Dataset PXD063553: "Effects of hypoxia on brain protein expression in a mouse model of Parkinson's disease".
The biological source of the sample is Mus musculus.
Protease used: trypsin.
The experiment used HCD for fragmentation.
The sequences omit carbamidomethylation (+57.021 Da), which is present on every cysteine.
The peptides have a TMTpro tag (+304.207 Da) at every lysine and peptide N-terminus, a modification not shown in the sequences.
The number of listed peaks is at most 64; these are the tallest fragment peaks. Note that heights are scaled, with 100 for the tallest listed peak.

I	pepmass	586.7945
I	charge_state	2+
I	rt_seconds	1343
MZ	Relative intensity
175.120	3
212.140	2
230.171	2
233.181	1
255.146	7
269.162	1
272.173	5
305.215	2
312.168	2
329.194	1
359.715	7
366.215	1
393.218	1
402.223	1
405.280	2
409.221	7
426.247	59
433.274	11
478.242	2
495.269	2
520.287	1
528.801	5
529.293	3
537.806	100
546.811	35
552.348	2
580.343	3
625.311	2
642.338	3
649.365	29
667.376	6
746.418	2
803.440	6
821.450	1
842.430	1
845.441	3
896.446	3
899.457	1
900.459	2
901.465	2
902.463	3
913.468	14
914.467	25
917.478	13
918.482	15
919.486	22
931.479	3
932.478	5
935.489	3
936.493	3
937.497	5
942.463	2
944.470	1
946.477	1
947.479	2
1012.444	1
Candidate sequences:
  QFS[Phospho]PGPR [secure]
Modified residues: phosphorylation on S3
Formula: C43[13C]7H79N12[15N]2O16P
Cleavages seen: 6 of 6
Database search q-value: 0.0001
Fragment ions: {"y1": 175.120, "y2-NH3": 255.146, "y2": 272.173, "intact tag": 305.215, "y3-NH3": 312.168, "y3": 329.194, "a1": 405.280, "y4-NH3": 409.221, "y4": 426.247, "b1": 433.274, "y5-H3PO4": 495.269, "p-H3PO4^2": 537.806, "a2": 552.348, "b2": 580.343, "y6-H3PO4": 642.338, "b3-H3PO4": 649.365, "b4-H3PO4": 746.418, "b5-H3PO4": 803.440}